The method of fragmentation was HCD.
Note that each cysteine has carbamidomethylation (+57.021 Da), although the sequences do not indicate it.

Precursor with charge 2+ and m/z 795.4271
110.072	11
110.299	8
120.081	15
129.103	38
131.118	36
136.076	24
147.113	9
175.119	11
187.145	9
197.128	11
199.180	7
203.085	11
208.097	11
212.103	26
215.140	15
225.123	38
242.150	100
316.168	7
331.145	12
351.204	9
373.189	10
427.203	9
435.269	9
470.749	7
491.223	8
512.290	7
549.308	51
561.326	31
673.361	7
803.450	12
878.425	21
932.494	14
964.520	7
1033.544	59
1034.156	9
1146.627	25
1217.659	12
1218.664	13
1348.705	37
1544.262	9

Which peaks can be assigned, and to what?
147.113 -> y1 +K; 561.326 -> y5; 803.450 -> y7 +LE; 932.494 -> y8 +E; 1033.544 -> y9 +T; 1146.627 -> y10 +L; 1217.659 -> y11 +A; 1348.705 -> y12 +M; 242.150 -> b2 +LQ; 373.189 -> b3 +M; 129.103 -> y1-H2O; 225.123 -> b2-NH3; 427.203 -> b4-NH3; 187.145 -> LT-CO internal; 197.128 -> LT-H2O internal; 203.085 -> MA internal; 215.140 -> LT internal; 316.168 -> MAL internal; 331.145 -> QMA internal; 1218.664 -> y11 M+1

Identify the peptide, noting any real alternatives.
LQMALTELETLAEK
Confidence: 0.99

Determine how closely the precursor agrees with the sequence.
Calculation gives m/z 795.4264, hence an error of +0.9 ppm.

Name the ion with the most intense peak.
The signal at m/z 242.150 is annotated b2: the first 2 residues (LQ), charge 1+.